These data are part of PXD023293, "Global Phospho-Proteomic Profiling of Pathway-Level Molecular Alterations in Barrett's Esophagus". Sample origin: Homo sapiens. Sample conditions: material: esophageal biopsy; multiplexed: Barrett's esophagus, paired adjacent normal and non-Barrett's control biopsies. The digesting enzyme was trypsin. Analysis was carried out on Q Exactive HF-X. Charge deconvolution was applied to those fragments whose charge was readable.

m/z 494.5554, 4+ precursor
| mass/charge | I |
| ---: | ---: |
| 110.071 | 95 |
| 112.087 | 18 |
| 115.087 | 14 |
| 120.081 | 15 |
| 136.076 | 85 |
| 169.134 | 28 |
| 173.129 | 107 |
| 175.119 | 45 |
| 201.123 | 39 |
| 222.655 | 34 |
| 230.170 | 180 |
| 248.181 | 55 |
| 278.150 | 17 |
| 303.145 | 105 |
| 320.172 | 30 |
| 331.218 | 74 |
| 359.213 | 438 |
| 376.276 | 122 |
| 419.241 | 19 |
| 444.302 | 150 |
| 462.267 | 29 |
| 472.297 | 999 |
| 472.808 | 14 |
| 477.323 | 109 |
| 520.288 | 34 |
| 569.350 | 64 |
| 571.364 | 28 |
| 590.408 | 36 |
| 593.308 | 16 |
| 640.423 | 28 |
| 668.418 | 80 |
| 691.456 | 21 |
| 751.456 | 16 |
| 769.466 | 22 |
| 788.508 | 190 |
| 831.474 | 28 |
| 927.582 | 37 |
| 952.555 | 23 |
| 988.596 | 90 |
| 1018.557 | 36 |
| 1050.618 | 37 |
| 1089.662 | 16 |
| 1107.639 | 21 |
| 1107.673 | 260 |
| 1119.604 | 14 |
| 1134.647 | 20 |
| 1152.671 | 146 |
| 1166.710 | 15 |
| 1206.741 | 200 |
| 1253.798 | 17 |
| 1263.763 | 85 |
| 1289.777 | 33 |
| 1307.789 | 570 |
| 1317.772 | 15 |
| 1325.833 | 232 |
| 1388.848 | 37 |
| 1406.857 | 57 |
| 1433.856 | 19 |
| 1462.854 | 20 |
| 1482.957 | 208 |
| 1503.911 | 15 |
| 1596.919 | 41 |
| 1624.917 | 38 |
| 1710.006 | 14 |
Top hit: [TMT6plex]-EIPVTVYRPTLTK[TMT6plex], near certain, 99%
Mods: a TMT 6/10/11-plex tag on the N-terminus and a TMT 6/10/11-plex tag on K13; Chemical formula: C86[13C]8H157N19[15N]2O24; Share of listed intensity explained: 72%; Bond coverage: 12 of 12; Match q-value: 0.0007
Peaks accounted for:
b2: 472.297
y9: 1307.789
b1: 359.213
y7: 1107.673
y8: 1206.741
y5: 788.508
whole tag: 230.170
a2: 444.302
y1: 376.276
y2: 477.323
internal VT-CO: 173.129
Imm-Y: 136.076
b4: 668.418
a1: 331.218
b3: 569.350
y10: 1406.857
internal VT: 201.123
y10-H2O: 1388.848
y6-NH3: 927.582
y3: 590.408
internal TVYR: 520.288
y9-H2O: 1289.777
internal YR: 320.172
a4: 640.423
b5: 769.466
y4: 691.456
internal VYR: 419.241
Imm-R-NH3: 112.087
y7-H2O: 1089.662
b5-H2O: 751.456
y11: 1503.911
y6^2: 472.808